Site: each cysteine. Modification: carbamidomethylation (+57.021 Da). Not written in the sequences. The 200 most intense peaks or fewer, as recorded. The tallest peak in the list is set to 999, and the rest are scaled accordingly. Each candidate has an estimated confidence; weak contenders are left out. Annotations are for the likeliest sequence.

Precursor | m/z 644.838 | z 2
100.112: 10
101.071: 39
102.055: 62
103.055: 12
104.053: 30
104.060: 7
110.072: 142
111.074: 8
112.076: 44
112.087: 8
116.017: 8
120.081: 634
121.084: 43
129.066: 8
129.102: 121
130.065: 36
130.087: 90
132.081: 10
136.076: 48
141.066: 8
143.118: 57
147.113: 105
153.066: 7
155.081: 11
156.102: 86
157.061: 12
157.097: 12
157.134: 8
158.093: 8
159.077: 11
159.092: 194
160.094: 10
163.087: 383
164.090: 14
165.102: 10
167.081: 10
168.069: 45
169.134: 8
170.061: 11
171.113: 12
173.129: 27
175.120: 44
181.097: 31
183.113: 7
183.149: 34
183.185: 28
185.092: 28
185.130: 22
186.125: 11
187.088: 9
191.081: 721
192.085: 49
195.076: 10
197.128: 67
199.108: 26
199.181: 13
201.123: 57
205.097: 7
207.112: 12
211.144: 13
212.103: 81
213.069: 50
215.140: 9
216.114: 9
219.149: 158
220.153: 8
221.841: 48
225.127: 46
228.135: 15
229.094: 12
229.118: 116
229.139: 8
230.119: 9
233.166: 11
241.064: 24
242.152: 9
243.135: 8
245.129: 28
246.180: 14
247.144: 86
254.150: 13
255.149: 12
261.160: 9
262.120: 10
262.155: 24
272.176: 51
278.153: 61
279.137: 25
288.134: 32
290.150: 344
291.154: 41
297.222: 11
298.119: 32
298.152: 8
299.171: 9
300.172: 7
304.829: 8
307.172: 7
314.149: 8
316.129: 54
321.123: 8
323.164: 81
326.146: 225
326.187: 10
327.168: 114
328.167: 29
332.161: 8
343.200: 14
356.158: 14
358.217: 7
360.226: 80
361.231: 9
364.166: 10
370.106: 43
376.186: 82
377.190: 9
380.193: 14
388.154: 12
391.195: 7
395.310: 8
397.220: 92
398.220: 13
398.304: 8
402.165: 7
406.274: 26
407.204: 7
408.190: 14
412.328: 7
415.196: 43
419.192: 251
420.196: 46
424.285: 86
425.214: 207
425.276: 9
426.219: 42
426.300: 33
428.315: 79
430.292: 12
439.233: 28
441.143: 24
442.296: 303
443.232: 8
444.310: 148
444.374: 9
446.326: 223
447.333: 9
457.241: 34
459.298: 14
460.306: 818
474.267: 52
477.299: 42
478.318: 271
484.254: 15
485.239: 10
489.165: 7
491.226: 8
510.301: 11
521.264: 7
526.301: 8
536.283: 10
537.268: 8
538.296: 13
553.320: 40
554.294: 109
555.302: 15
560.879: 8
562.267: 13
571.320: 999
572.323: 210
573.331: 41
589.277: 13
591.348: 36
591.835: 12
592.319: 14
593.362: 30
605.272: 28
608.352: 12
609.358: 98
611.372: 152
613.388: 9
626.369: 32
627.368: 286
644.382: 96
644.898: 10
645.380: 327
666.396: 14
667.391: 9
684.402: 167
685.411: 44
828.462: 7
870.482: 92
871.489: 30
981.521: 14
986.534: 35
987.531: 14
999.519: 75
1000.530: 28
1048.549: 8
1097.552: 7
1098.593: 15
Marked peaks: 147.11 (y1 +K); 246.18 (y2 +V); 360.23 (y3 +N); 474.27 (y4 +N); 571.32 (y5 +P); 684.40 (y6 +I); 870.48 (y7 +W); 999.52 (y8 +E); 1098.59 (y9 +V); 191.08 (b1 +[+43.0058]-F); 290.15 (b2 +V); 419.19 (b3 +E); 605.27 (b4 +W); 129.10 (y1-H2O); 130.09 (y1-NH3); 343.20 (y3-NH3); 457.24 (y4-NH3); 554.29 (y5-NH3); 981.52 (y8-H2O); 163.09 (a1); 262.16 (a2); 391.20 (a3); 183.15 (internal IP-CO); 201.12 (internal VE-CO); 211.14 (internal IP); 212.10 (internal PN); 229.09 (internal NN); 229.12 (internal VE); 272.18 (internal WI-CO); 288.13 (internal EW-CO); 298.12 (internal EW-H2O); 300.17 (internal WI); 316.13 (internal EW); 326.15 (internal PNN); 397.22 (internal WIP); 415.20 (internal VEW); 425.21 (internal PNNV); 439.23 (internal IPNN); 102.06 (immonium E); 120.08 (immonium F); 159.09 (immonium W); 121.08 (immonium F M+1); 160.09 (immonium W M+1); 164.09 (a1 M+1); 192.09 (b1 M+1); 230.12 (internal VE M+1); 291.15 (b2 M+1); 361.23 (y3 M+1); 398.22 (internal WIP M+1); 420.20 (b3 M+1); 426.22 (internal PNNV M+1); 555.30 (y5-NH3 M+1); 572.32 (y5 M+1); 573.33 (y5 M+2); 685.41 (y6 M+1); 871.49 (y7 M+1); 1000.53 (y8 M+1)
Best match: [+43.0058]-FVEWIPNNVK [almost certain, 99%]
Molecular formula: C61H89N15O16 | Monoisotopic mass: 1287.6612 Da | Backbone bonds with an ion: 9 of 9 | Precursor neutral mass: 1287.661 Da | Order not fixed by the main ion series: none

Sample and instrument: Organism of origin: Homo sapiens. Experimental condition: material: liver tissue; method: LC-MS/MS, Q Exactive HF. Fragmentation type: HCD.